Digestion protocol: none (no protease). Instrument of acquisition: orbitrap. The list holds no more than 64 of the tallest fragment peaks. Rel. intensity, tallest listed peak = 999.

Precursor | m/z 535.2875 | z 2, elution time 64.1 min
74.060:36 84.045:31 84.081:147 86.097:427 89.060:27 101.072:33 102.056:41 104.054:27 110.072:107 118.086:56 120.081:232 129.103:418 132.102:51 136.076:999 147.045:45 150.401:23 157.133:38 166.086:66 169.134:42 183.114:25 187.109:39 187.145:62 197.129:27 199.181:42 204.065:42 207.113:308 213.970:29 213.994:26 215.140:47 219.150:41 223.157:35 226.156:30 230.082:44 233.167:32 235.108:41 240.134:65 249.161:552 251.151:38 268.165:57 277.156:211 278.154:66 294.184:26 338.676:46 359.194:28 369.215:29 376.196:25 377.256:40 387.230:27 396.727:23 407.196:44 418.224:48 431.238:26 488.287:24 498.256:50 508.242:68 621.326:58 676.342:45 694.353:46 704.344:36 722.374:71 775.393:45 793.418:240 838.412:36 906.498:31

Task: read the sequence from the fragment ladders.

For the precursor at m/z 535.2875 in charge state 2+, the neutral mass is 1068.560 Da.

Reading from the C-terminal end, the y series starts at water plus a proton (19.018):
y2 278.154: +259.136 = a gap that could be K + M
y3 407.196: +129.042 = E
y4 508.242: +101.046 = T
y5 621.326: +113.084 = L/I
y6 722.374: +101.048 = T
y7 793.418: +71.044 = A
y8 906.498: +113.080 = L/I
From: last y ion; to: whole peptide (MH+); difference: 163.07 = Y

From these steps alone: YLATLTE<gap 259.136>. Any L could be I.

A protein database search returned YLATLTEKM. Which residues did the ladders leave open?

Gap 259.136 -> KM (259.135)
Calculated mass 1068.553 Da; observed 1068.560 Da.

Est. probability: 0.99
Peaks accounted for: 278.154 -> y2; 407.196 -> y3; 508.242 -> y4; 621.326 -> y5; 722.374 -> y6; 793.418 -> y7; 906.498 -> y8; 277.156 -> b2; 775.393 -> y7-H2O; 249.161 -> a2; 187.145 -> internal TL-CO; 197.129 -> internal TL-H2O; 215.140 -> internal TL; 359.194 -> internal TEK; 74.060 -> imm(T); 84.045 -> imm(E-H2O); 84.081 -> imm(K-NH3); 86.097 -> imm(L/I); 102.056 -> imm(E); 104.054 -> imm(M); 136.076 -> imm(Y)